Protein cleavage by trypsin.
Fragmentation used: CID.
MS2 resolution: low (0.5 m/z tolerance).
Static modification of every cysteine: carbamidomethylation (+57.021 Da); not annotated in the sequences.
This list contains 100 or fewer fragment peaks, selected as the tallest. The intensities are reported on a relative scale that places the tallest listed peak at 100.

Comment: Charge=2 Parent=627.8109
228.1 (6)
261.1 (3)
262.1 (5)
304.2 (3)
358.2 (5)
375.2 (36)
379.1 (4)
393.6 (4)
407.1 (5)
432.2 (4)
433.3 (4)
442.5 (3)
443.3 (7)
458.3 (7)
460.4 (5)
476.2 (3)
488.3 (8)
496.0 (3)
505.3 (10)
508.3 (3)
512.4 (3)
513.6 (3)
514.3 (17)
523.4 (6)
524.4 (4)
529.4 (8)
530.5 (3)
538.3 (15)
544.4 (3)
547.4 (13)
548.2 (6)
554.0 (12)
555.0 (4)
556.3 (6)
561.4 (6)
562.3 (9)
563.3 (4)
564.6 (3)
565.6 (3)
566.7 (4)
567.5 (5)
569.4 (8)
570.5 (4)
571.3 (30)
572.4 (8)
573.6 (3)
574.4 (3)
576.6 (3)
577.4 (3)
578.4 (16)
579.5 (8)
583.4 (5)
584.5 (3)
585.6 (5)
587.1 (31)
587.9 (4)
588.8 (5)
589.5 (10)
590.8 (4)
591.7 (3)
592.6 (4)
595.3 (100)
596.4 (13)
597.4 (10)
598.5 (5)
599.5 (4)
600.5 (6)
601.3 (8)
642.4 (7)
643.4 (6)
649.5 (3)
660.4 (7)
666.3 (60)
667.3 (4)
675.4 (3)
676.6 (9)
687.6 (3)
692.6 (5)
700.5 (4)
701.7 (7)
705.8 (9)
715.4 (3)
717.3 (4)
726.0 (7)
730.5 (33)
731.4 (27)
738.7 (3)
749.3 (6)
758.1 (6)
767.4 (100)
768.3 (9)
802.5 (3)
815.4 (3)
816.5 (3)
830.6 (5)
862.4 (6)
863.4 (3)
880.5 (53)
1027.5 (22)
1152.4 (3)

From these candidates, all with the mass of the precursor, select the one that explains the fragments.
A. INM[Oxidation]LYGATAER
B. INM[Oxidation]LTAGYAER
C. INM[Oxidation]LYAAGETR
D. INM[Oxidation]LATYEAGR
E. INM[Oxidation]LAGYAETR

Answer: B
Matched b and y ions stand at 11 for A, 15 for B, 8 for C, 11 for D and 9 for E.

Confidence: secure
Fragment matches: b2 at 228.1; y2 at 304.2; y3 or b3 at 375.2; a4 at 460.4; b4 at 488.3; y9-H2O(2+) at 505.3; y9(2+) at 514.3; y4 at 538.3; y10-H2O(2+) at 562.3; b5-H2O or y10(2+) at 571.3; y5 at 595.3; y5 M+1 at 596.4; b6-H2O at 642.4; b6 at 660.4; y6 at 666.3; y6 M+1 at 667.3; b7 at 717.3; y7 at 767.4; y7 M+1 at 768.3; y8 at 880.5; y9 at 1027.5